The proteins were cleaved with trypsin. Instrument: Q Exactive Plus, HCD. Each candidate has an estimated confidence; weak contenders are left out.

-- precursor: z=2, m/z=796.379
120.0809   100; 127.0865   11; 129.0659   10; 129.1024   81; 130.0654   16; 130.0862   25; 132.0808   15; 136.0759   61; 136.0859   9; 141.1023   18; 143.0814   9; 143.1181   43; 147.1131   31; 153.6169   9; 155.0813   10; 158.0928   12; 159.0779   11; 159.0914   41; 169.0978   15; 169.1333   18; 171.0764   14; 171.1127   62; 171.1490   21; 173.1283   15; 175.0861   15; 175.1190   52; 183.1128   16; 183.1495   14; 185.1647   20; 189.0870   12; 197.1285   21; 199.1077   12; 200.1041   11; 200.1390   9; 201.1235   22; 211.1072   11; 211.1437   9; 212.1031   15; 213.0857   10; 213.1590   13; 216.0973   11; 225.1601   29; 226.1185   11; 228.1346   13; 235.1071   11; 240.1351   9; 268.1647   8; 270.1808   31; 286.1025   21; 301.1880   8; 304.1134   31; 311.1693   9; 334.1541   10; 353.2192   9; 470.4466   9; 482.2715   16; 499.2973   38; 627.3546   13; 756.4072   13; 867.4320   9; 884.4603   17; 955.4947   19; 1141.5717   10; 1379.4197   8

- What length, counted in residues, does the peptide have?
  Length: 13 residues.

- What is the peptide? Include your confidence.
  TSDFWAQEQPNLR - 99%

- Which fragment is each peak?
  120.0809: F immonium, 175.1190: y1, 159.0914: W immonium, 499.2973: y4, 304.1134: b3, 286.1025: b3-H2O, 955.4947: y8, 884.4603: y7, 482.2715: y4-NH3, 171.0764: b2-H2O, 627.3546: y5, 756.4072: y6, 189.0870: b2, 158.0928: y1-NH3, 1141.5717: y9, 867.4320: y7-NH3

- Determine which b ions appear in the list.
  b2 and b3.

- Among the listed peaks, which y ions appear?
  y1, y4, y5, y6, y7, y8 and y9.

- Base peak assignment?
  You are looking at F immonium at m/z 120.0809, which corresponds to the immonium ion of phenylalanine.

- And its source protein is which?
  Flagellar motor protein MotB (E4Q23_15855, A0ABX1U095, Candidatus Accumulibacter), residues 149 to 161 (not unique: other genes encoding it, 1).